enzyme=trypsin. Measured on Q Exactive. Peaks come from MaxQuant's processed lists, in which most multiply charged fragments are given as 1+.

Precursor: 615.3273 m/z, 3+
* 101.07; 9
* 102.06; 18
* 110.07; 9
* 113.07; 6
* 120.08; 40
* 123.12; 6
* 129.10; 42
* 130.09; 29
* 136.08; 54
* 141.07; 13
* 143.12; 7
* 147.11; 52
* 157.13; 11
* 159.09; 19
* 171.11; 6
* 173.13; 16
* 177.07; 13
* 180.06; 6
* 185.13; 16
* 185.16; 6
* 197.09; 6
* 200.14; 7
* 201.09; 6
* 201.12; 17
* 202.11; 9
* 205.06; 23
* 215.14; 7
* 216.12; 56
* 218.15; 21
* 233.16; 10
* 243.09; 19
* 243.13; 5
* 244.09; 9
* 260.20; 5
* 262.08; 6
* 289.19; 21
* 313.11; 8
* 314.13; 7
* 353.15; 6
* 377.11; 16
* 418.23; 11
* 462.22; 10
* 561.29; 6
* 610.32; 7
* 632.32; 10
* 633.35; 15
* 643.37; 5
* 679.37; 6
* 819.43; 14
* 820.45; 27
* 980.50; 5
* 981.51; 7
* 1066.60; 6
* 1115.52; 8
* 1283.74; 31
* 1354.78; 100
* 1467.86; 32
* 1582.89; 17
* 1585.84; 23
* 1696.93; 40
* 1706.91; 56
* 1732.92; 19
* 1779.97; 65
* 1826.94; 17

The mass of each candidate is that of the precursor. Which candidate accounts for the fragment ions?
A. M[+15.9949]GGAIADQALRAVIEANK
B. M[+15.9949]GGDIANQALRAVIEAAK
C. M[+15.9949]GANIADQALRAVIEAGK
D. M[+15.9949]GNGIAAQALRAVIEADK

The answer is B. Matched b and y ions: 6 for A, 12 for B, 4 for C and 5 for D.

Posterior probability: 99%
Peak assignments: immonium Q (101.07), immonium E (102.06), y1-H2O (129.10), y1-NH3 (130.09), b2-CH4SO (141.07), y1 (147.11), a2 (177.07), y2-H2O (200.14), y2-NH3 (201.12), b2 (205.06), y2 (218.15), b3 (262.08), y3 (289.19), b4-CH4SO (313.11), b4 (377.11), y4 (418.23), y12 (1283.74), y13 (1354.78), y14 (1467.86), y15 (1582.89), y17 (1696.93)